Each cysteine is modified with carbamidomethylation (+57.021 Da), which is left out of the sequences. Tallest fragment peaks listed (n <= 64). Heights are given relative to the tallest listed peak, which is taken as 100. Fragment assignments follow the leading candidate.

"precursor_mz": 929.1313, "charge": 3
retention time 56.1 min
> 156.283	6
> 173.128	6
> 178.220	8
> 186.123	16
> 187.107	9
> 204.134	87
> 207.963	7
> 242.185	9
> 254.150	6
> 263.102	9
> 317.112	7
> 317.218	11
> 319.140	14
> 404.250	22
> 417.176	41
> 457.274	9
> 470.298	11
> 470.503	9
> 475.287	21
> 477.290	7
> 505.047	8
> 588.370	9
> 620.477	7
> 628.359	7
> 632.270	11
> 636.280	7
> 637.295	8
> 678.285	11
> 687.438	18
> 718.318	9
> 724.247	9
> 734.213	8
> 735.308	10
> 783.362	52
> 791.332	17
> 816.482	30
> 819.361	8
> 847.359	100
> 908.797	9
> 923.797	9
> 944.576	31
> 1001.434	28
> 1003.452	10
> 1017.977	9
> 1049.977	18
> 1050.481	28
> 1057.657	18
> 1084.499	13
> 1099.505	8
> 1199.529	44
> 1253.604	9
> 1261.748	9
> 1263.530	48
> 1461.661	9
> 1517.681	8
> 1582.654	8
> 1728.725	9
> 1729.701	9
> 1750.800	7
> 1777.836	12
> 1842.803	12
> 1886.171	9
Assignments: 204.13 -> y2, 317.22 -> y3, 404.25 -> y4, 475.29 -> y5, 588.37 -> y6, 687.44 -> y7, 816.48 -> y8, 944.58 -> y9, 1057.66 -> y10, 1261.75 -> y12, 718.32 -> b6, 847.36 -> b7, 1001.43 -> b9, 1263.53 -> b11, 632.27 -> b11^2+, 791.33 -> b14^2+, 1728.73 -> b15, 1049.98 -> b18^2+, 1099.51 -> b19^2+, 186.12 -> y2-H2O, 187.11 -> y2-NH3, 457.27 -> y5-H2O, 783.36 -> b7-CH4SO, 1084.50 -> b10-CH4SO, 1199.53 -> b11-CH4SO, 819.36 -> a7, 242.19 -> internal LK, 263.10 -> internal FD, 319.14 -> internal FNG, 417.18 -> internal PGFD, 470.30 -> internal LKEV, 678.29 -> internal PGFDFN, 1050.48 -> b18^2+ isotope
Proposed peptides:
- M[Oxidation]GVREEEPGFDFNGFLKEVIASIGK: 99%
Modifications: oxidation on M1; Chemical formula: C125H193N31O39S; Calculated mass: 2784.3793 Da; Share of listed intensity explained: 77%; Protein match: Beta-lactamase (Fjoh_1179, A5FKQ3); Position in protein: 425-449; Measured neutral mass: 2784.372 Da; Residues whose order the peaks leave open: M1-E6, P8-G9, F10-D11, F12-N13, G24-K25

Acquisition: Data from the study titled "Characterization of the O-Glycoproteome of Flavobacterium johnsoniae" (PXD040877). The sample originates from Flavobacterium johnsoniae UW101. Peptides were generated by digestion with trypsin. The peptides were measured on Orbitrap Fusion Lumos.